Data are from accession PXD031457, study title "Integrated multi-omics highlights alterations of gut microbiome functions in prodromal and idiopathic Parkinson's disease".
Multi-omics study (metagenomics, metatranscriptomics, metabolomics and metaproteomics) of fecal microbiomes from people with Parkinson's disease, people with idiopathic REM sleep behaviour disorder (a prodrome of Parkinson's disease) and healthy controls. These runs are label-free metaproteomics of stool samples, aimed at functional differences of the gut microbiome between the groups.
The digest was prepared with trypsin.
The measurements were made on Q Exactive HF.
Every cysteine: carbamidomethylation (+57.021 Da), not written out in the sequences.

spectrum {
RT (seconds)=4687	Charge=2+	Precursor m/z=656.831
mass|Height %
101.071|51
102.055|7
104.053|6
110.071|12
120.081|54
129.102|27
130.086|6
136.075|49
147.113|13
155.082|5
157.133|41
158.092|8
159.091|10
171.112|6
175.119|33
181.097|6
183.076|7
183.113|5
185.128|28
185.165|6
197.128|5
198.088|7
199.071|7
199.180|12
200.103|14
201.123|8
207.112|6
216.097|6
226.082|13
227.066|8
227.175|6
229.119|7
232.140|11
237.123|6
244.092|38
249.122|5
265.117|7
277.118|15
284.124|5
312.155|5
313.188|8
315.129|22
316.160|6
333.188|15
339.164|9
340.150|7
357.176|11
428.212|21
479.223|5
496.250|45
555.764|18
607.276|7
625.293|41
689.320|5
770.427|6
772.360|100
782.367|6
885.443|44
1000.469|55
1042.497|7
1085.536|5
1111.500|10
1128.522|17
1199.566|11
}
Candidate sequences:
1. LAQDIFEYTGR | 99%
PTMs: none
Elemental formula: C59H89N15O19
Explained intensity: 78%
Bonds covered: 10 of 10
Observed mass: 1311.647 Da
Fragment assignments:
101.071 → imm. Q
102.055 → imm. E
120.081 → imm. F
136.075 → imm. Y
157.133 → a2
158.092 → y1-NH3
175.119 → y1
185.128 → b2
200.103 → int(AQ)
201.123 → int(DI-CO)
216.097 → int(QD-CO)
229.119 → int(DI)
232.140 → y2
237.123 → int(YT-CO)
244.092 → int(QD)
249.122 → int(FE-CO)
265.117 → int(YT)
277.118 → int(FE)
313.188 → b3
315.129 → int(AQD)
316.160 → y3-NH3
333.188 → y3
357.176 → int(QDI)
428.212 → b4
479.223 → y4-NH3
496.250 → y4
555.764 → y9-H2O 2+
607.276 → y5-H2O
625.293 → y5
772.360 → y6
885.443 → y7
1000.469 → y8
1111.500 → y9-NH3
1128.522 → y9
1199.566 → y10